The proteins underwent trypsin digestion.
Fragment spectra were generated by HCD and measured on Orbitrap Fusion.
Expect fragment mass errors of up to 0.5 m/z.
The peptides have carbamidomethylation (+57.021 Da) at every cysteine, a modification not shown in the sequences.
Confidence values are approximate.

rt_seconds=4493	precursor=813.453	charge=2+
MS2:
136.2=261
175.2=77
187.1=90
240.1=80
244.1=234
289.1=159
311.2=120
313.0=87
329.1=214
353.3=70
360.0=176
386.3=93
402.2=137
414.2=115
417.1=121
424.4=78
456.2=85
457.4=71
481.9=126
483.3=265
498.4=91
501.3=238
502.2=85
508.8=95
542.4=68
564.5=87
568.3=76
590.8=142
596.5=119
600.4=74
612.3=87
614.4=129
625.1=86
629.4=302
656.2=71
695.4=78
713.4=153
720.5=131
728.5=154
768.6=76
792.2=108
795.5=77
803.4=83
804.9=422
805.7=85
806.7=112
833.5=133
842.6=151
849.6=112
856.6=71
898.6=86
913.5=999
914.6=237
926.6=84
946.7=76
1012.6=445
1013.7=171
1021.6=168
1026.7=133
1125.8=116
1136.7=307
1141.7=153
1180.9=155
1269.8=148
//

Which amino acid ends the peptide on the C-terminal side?
R, arginine.

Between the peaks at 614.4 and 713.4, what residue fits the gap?
Spacing 99.0 -> valine (V), residue mass 99.1.

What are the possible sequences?
1. AGDIGSIVGQVQVLNR (confident)

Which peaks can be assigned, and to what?
175.2: y1, 244.1: b3, 289.1: y2, 329.1: a4, 386.3: a5, 402.2: y3, 414.2: b5, 483.3: b6-H2O or y4-H2O, 501.3: y4 or b6, 612.3: y5-NH3, 614.4: b7, 629.4: y5, 695.4: b8-H2O, 713.4: b8, 728.5: y6, 804.9: parent-H2O++, 856.6: y7, 898.6: b10, 913.5: y8, 914.6: y8 isotope, 1012.6: y9, 1013.7: y9 isotope, 1125.8: y10, 1269.8: y12

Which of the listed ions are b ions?
b3, b5, b7, b8 and b10.

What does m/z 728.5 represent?
Ion: y6. m/z: 728.5. Corresponds to the last 6 residues (VQVLNR), charge 1+.

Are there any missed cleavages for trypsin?
No site was missed.

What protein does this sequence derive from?
Oxygen sensor histidine kinase NreB (KEC54_25600, A0AAX3WDS9), residues 327 to 342 (not unique: other genes encoding it, 2).